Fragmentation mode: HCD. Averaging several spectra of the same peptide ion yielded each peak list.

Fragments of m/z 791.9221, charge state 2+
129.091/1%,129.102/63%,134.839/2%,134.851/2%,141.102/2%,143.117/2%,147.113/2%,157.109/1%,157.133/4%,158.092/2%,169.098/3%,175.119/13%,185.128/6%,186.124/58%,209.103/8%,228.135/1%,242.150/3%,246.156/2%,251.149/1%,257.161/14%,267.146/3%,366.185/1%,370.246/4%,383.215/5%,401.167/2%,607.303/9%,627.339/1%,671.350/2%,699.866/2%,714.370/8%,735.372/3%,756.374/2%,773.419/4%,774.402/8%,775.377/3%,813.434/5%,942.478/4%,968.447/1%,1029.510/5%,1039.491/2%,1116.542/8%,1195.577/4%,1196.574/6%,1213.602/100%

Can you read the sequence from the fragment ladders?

Converting the precursor at m/z 791.9221 (2+) to neutral mass gives 1581.830 Da.

y ions, from the C-terminus, starting at water plus a proton (19.018):
y1 175.119: +156.101 = R
y2 246.156: +71.037 = A
y3 383.215: +137.059 = H
y5 627.339: +244.124 = possibly F + P, or L/I + M
y6 714.370: +87.031 = S
y7 813.434: +99.064 = V
y8 942.478: +129.044 = E
y9 1029.510: +87.032 = S
y10 1116.542: +87.032 = S
y11 1213.602: +97.060 = P
Gap between the last y ion and the whole peptide (MH+): 369.23 = a stretch of undetermined residues

b series read N-terminus first; origin at a proton (1.007):
b2 185.128: +184.121 = possibly A + L/I
b3 242.150: +57.022 = G
b4 370.246: +128.096 = K

The steps fix [184.121]GKPSSEVS[244.124]HAR, where a mass stands for residues that they leave open.

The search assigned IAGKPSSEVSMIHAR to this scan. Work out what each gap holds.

IA weighs 184.121, for the gap of 184.121.
MI weighs 244.125, for the gap of 244.124.
Calculated mass 1581.830 Da; observed 1581.830 Da.

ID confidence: 99%
Explained peaks:
y1: 175.119
y2: 246.156
y3: 383.215
y5: 627.339
y6: 714.370
y7: 813.434
y8: 942.478
y9: 1029.510
y10: 1116.542
y11: 1213.602
y11++: 607.303
y12++: 671.350
y13++: 699.866
y14++: 735.372
b2: 185.128
b3: 242.150
b4: 370.246
y1-H2O: 157.109
y1-NH3: 158.092
y3-NH3: 366.185
y11-H2O: 1195.577
y11-NH3: 1196.574
a2: 157.133
int(GK): 186.124
int(HA): 209.103
int(IH): 251.149
int(AGK): 257.161
int(PSSE): 401.167